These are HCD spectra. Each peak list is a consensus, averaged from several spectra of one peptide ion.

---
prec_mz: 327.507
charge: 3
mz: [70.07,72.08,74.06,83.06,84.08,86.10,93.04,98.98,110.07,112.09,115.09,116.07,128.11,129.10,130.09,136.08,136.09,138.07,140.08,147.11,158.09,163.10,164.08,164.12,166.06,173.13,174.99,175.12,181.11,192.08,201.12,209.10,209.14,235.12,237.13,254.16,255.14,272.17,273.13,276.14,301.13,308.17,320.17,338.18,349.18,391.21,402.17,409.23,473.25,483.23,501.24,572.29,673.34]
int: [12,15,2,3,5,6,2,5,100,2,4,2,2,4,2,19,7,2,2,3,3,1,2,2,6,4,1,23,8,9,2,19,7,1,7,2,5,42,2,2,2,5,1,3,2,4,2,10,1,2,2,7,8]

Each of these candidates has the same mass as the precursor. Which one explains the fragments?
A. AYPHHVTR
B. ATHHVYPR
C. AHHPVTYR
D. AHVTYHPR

Choose D, AHVTYHPR. The matched b and y ions number 2 for A, 2 for B, 3 for C and 5 for D.

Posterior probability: 0.99
Peak annotations: 70.07 -> immonium P; 72.08 -> immonium V; 74.06 -> immonium T; 110.07 -> immonium H; 112.09 -> immonium R-NH3; 136.08 -> immonium Y; 158.09 -> y1-NH3; 173.13 -> internal VT-CO; 175.12 -> y1; 181.11 -> a2; 201.12 -> internal VT; 209.10 -> b2; 209.14 -> internal HV-CO; 235.12 -> internal HP; 237.13 -> internal HV; 254.16 -> y2-H2O; 255.14 -> y2-NH3; 272.17 -> y2; 273.13 -> internal YH-CO; 301.13 -> internal YH; 308.17 -> b3; 320.17 -> internal HVT-H2O; 338.18 -> internal HVT; 391.21 -> b4-H2O; 402.17 -> internal TYH; 501.24 -> internal HVTY; 673.34 -> y5